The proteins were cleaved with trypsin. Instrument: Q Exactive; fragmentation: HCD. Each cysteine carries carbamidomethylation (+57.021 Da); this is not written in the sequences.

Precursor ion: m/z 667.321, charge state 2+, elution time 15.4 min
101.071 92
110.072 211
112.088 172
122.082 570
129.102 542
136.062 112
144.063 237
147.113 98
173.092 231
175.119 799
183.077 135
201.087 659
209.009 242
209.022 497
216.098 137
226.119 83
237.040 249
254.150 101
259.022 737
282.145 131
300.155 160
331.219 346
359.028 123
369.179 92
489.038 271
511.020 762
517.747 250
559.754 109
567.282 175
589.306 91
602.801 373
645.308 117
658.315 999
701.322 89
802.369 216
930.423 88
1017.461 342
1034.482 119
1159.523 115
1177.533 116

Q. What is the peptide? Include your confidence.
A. EAVSQTEEERR - secure

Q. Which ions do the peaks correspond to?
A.
101.071 → Q immonium
112.088 → R-17 immonium
173.092 → a2
175.119 → y1
183.077 → b2-18
201.087 → b2
216.098 → int. SQ
282.145 → b3-18
300.155 → b3
331.219 → y2
369.179 → b4-18
517.747 → y8^2
567.282 → y9^2
589.306 → y4
602.801 → y10^2
658.315 → parent-18^2
701.322 → y5-17
802.369 → y6-17
930.423 → y7-17
1017.461 → y8-17
1034.482 → y8
1159.523 → b10